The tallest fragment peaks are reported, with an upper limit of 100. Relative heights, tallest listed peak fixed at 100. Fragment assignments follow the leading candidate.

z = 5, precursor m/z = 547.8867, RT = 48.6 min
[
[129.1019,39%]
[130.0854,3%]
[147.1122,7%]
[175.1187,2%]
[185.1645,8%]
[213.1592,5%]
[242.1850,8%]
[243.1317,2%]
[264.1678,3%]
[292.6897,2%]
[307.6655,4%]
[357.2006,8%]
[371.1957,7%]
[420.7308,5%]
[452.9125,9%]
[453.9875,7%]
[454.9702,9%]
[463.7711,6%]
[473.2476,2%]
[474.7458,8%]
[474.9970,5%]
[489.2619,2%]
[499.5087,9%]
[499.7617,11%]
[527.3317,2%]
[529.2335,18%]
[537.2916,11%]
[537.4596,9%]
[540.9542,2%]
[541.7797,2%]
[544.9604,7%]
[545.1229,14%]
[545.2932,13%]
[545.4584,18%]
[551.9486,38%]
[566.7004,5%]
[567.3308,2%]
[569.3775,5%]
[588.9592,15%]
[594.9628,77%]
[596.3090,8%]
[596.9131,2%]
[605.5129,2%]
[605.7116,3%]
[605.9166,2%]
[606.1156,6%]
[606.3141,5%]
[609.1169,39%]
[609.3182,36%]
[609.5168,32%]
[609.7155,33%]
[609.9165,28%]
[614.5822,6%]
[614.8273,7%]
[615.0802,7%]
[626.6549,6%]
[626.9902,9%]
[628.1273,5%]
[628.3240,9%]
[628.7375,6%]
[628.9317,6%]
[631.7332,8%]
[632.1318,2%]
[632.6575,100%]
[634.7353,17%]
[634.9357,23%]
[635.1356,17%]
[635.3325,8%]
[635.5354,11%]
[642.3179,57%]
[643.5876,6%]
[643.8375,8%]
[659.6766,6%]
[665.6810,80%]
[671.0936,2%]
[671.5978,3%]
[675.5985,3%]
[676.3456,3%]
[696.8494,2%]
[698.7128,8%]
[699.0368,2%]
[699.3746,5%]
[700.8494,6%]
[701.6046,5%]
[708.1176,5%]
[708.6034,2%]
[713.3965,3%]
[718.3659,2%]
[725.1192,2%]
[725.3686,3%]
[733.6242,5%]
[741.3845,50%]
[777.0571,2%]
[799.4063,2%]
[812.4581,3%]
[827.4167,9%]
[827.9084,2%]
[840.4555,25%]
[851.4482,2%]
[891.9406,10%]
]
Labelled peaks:
y(1) +R: 175.1187
y(5): 567.3308
y(8)^2 +TNY: 473.2476
y(9)^2 +H: 541.7797
y(13)^3: 489.2619
y(15)^2 +GM: 827.4167
y(15)^3: 551.9486
y(16)^2 +E: 891.9406
y(16)^3: 594.9628
y(17)^3 +I: 632.6575
y(18)^3 +V: 665.6810
b(5): 529.2335
b(6) +L: 642.3179
b(7) +V: 741.3845
b(7)^2: 371.1957
b(8) +V: 840.4555
b(8)^2: 420.7308
a(8): 812.4581
int. LV-CO: 185.1645
int. LV: 213.1592
int. IE: 243.1317
Best candidate: ERGADLVVIEGMGRAVHTNYHAALR (good)
Elemental formula: C117H191N39O35S | Calculated monoisotopic mass: 2734.4086 Da | Intensity explained: 43% | Backbone bonds with an ion: 11 of 24 | Protein match: 4'-phosphopantetheine phosphatase (PANK4, Q9NVE7) | Protein positions: 715-739 | Neutral mass: 2734.397 Da

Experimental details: The biological source of the sample is Homo sapiens. Protein cleavage by trypsin. Ions fragmented via HCD.